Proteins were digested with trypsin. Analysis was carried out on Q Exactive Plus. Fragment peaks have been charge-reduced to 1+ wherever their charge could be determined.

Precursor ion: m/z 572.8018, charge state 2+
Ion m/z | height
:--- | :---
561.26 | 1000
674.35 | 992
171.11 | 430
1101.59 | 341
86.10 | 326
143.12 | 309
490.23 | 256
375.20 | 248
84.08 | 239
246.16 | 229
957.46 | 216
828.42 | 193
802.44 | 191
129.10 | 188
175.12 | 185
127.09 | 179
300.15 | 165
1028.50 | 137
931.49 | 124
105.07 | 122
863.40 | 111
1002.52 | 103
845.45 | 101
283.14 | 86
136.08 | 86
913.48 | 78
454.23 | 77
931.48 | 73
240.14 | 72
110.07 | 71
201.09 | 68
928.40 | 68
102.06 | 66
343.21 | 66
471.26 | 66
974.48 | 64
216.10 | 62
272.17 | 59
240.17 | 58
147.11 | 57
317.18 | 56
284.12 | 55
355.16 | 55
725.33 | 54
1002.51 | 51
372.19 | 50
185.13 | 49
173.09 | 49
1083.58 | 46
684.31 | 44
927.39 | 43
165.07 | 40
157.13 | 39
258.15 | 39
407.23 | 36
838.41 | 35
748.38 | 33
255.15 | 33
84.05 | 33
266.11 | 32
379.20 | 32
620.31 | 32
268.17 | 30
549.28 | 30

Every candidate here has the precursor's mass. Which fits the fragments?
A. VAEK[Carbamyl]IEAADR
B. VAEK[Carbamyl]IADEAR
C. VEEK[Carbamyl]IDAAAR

Answer: B, VAEK[Carbamyl]IADEAR.

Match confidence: 0.90
Ion assignments:
immonium E-H2O	84.05
immonium L/I	86.10
immonium E	102.06
a2	143.12
internal-IA-CO	157.13
b2	171.11
internal-AE-CO	173.09
y1	175.12
internal-IA	185.13
internal-AE	201.09
y2	246.16
b3	300.15
internal-AEK[Carbamyl]	372.19
y3	375.20
b4-NH3	454.23
b4	471.26
y4	490.23
y5	561.26
y6	674.35
y7-NH3	828.42
y7	845.45
y8-NH3	957.46
y8	974.48
y9-NH3	1028.50